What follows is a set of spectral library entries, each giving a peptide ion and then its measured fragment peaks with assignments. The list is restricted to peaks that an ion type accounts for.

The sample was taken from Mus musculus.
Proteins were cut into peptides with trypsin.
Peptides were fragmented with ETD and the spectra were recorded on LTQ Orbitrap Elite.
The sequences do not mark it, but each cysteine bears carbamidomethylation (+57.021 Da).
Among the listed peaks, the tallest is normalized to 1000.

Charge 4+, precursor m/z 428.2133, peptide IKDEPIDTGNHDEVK
* m=131.118 h=38 [c1]
* m=147.113 h=55 [y1]
* m=230.162 h=154 [z2]
* m=259.213 h=432 [c2]
* m=306.149 h=150 [z5^2+]
* m=359.205 h=682 [z3]
* m=363.170 h=413 [z6^2+]
* m=374.239 h=1000 [c3]
* m=391.680 h=149 [z7^2+]
* m=414.726 h=40 [c7^2+]
* m=442.204 h=173 [z8^2+]
* m=465.252 h=58 [c8^2+]
* m=474.232 h=852 [z4]
* m=493.761 h=173 [c9^2+]
* m=499.718 h=210 [z9^2+]
* m=550.785 h=232 [c10^2+]
* m=600.335 h=50 [c5]
* m=611.291 h=232 [z5]
* m=619.312 h=974 [c11^2+]
* m=669.307 h=980 [z12^2+]
* m=676.825 h=688 [c12^2+]
* m=713.419 h=226 [c6]
* m=725.332 h=203 [z6]
* m=726.338 h=214 [z6+1]
* m=726.820 h=355 [z13^2+]
* m=741.346 h=206 [c13^2+]
* m=782.357 h=75 [z7]
* m=783.359 h=90 [z7+1]
* m=790.875 h=651 [c14^2+]
* m=883.404 h=99 [z8]
* m=884.405 h=104 [z8+1]
* m=899.416 h=40 [y8]
* m=929.492 h=162 [c8]
* m=986.513 h=411 [c9]
* m=998.430 h=53 [z9]
* m=999.439 h=110 [z9+1]
* m=1100.558 h=138 [c10]
* m=1237.617 h=103 [c11]
* m=1337.615 h=81 [z12]
* m=1338.616 h=388 [z12+1]
* m=1352.638 h=71 [c12]
* m=1453.644 h=142 [z13+1]
Confidence: 99%